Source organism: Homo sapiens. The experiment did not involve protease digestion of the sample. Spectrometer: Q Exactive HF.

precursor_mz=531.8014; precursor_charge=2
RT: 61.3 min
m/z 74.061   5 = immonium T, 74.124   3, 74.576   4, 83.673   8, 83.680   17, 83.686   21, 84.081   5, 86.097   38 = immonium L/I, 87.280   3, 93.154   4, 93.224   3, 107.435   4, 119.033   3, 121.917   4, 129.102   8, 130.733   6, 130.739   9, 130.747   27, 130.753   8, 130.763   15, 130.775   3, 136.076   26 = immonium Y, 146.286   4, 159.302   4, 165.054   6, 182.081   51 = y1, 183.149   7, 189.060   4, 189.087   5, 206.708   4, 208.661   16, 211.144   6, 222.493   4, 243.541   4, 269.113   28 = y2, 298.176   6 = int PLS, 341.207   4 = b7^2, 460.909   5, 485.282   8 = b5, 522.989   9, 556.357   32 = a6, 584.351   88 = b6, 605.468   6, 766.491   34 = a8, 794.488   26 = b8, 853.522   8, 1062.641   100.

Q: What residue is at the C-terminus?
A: Tyrosine, i.e. Y.

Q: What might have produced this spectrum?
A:
* ARVTGVPLSY - 0.99

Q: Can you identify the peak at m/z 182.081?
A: At m/z 182.081: y1, corresponding to the last residue (Y), charge 1+.

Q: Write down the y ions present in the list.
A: y1 and y2.

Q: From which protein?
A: DNA polymerase delta catalytic subunit (POLD1, P28340), residues 536 to 545.

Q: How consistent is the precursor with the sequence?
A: Against the calculated m/z of 531.8007, the error is +1.2 ppm.